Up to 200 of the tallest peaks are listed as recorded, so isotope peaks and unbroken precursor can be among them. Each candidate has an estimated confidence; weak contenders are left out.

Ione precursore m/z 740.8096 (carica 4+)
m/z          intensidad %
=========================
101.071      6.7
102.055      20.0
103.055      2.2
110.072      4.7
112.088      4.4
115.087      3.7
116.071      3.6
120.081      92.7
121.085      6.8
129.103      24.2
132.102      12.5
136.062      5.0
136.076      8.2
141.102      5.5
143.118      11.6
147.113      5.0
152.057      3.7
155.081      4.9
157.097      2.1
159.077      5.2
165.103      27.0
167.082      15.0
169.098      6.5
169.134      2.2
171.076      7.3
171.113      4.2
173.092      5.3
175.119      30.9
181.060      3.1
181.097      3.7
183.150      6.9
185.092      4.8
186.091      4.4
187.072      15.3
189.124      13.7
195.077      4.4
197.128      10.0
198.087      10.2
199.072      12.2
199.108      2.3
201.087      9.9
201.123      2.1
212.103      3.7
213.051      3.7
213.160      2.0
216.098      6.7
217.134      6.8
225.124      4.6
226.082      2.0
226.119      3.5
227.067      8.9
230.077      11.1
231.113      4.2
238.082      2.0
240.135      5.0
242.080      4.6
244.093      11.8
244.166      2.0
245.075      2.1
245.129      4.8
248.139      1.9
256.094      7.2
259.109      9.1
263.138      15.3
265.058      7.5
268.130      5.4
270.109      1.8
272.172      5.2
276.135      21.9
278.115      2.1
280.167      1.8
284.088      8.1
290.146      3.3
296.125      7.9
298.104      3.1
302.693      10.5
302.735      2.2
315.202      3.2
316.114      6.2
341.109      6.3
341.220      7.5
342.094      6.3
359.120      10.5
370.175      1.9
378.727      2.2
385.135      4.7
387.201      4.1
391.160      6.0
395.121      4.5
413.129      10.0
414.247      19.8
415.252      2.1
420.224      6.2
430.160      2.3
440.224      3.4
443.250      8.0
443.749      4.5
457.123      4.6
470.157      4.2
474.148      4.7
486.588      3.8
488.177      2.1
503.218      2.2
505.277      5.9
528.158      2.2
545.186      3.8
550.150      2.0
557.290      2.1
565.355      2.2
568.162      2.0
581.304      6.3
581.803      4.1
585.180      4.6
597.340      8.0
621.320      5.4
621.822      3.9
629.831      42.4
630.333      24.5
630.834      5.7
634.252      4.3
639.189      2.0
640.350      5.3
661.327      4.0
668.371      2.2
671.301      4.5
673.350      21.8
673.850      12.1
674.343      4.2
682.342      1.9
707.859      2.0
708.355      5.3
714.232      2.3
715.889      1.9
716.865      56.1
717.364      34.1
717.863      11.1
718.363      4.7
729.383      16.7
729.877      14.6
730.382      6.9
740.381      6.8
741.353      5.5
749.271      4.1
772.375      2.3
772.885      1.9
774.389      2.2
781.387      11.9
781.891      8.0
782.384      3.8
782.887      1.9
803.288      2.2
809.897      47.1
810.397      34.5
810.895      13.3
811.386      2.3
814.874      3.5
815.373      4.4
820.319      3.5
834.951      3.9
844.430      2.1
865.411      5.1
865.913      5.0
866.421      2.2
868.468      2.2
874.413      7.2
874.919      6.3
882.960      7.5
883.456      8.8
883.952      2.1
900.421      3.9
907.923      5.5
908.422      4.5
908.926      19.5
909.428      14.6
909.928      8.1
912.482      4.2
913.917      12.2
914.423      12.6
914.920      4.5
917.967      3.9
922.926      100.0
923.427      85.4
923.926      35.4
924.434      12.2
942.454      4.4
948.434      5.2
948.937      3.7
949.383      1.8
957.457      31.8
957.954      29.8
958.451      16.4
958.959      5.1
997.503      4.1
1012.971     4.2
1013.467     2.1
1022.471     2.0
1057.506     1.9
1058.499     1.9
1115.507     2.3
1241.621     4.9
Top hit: FQDNEDAEPS[+79.9663]EGESSPFEEVSRPAAR
ID confidence: 99%
Monoisotopic mass: 2959.2145 Da; Matched intensity: 53%; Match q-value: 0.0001; Neutral mass: 2959.209 Da; Stretches of unproven order: F1-Q2, N4-E5, P9-S10, F17-E18, V20-R22, P23-A25
Fragment matches: 175.119 y_1, 414.247 y_4, 378.727 y_7^2+, 443.250 y_8^2+, 581.304 y_10^2+, 629.831 y_11^2+, 420.224 y_11^3+, 673.350 y_12^2+, 716.865 y_13^2+, 781.387 y_14^2+, 809.897 y_15^2+, 874.413 y_16^2+, 671.301 y_18^3+, 276.135 b_2, 391.160 b_3, 634.252 b_5, 749.271 b_6, 820.319 b_7, 640.350 y_6-17, 868.468 y_8-17, 997.503 y_9-17, 1241.621 y_11-17, 621.320 y_11-17^2+, 707.859 y_13-18^2+, 708.355 y_13-17^2+, 772.375 y_14-18^2+, 865.411 y_16-18^2+, 908.926 y_17-98^2+, 957.457 y_18-98^2+, 1057.506 y_20-98^2+, 259.109 b_2-17, 488.177 b_4-17, 803.288 b_7-17, 248.139 a_2, 141.102 PA-28 internal, 157.097 SP-28 internal, 159.077 DA-28 internal, 167.082 SP-18 internal, 169.098 PA internal, 173.092 AE-28 internal, 185.092 SP internal, 187.072 DA internal, 201.087 AE internal, 216.098 QD-28 internal, 217.134 PF-28 internal, 230.077 DN internal, 240.135 PAA internal, 244.093 QD internal, 245.129 PF internal, 265.058 PS[+79.9663] internal, 298.104 EDA-18 internal, 316.114 EDA internal, 341.109 DNE-18 internal, 359.120 DNE internal, 430.160 NEDA internal, 474.148 DNED internal, 503.218 PFEE internal, 101.071 immonium Q, 102.055 immonium E, 112.088 immonium R-17, 120.081 immonium F, 121.085 immonium F isotope, 415.252 y_4 isotope, 443.749 y_8^2+ isotope, 581.803 y_10^2+ isotope, 621.822 y_11-17^2+ isotope, 630.333 y_11^2+ isotope, 630.834 y_11^2+ 2nd isotope, 673.850 y_12^2+ isotope, 717.364 y_13^2+ isotope, 717.863 y_13^2+ 2nd isotope, 718.363 y_13^2+ 3rd isotope, 781.891 y_14^2+ isotope, 810.397 y_15^2+ isotope, 810.895 y_15^2+ 2nd isotope, 865.913 y_16-18^2+ isotope, 866.421 y_16-18^2+ 2nd isotope, 874.919 y_16^2+ isotope, 909.428 y_17-98^2+ isotope, 909.928 y_17-98^2+ 2nd isotope, 957.954 y_18-98^2+ isotope, 958.451 y_18-98^2+ 2nd isotope, 958.959 y_18-98^2+ 3rd isotope

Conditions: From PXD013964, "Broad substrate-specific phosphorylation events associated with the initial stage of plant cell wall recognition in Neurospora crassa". Species: Neurospora crassa. Experimental condition: strain: FGSC 2489; genotype: wild type; medium: Vogel's salts, pre-grown on 2% sucrose; treatment: D-glucose; dose: 2 mM; time: 2 minute; extract: IMAC phosphopeptide enrichment. The enzyme used for digestion was trypsin. Acquisition was done on Q Exactive.